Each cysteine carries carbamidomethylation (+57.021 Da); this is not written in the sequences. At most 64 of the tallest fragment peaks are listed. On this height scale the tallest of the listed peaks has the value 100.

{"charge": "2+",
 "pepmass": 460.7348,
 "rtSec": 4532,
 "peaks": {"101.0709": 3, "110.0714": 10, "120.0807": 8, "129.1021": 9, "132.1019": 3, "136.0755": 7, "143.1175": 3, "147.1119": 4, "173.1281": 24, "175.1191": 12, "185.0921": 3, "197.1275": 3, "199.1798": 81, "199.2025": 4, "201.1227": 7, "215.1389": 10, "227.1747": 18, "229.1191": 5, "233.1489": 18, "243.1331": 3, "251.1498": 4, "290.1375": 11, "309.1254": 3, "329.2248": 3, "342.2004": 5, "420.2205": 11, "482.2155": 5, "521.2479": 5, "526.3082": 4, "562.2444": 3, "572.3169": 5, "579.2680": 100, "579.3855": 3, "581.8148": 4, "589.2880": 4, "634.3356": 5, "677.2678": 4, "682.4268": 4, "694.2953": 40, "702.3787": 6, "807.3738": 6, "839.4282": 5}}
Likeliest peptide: LIDPFCR [firm]
PTMs: only the fixed ones
Calculated mass: 919.4586 Da
Precursor error: -3.8 ppm
Intensity explained: 64%
Backbone bonds with an ion: 5 of 6
Order not fixed by the main ion series: F5-C6
Peak annotations:
* 175.1191 = y1 +R
* 482.2155 = y3 +FC
* 579.2680 = y4 +P
* 290.1375 = y4++
* 694.2953 = y5 +D
* 807.3738 = y6 +I
* 227.1747 = b2 +LI
* 342.2004 = b3 +D
* 562.2444 = y4-NH3
* 677.2678 = y5-NH3
* 199.1798 = a2
* 201.1227 = internal ID-CO
* 229.1191 = internal ID
* 120.0807 = immonium F

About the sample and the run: The sample derives from Cricetulus griseus. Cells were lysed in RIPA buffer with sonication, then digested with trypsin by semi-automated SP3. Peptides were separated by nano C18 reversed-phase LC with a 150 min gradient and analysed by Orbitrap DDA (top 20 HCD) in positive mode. Conditions of this sample: strain: CHO-K1 (monoclonal antibody producing); material: cells; medium: SFM-II; treatment: temperature shift to 31 °C. Digestion protease: trypsin. Instrument used: Orbitrap Eclipse. Fragmentation used: HCD.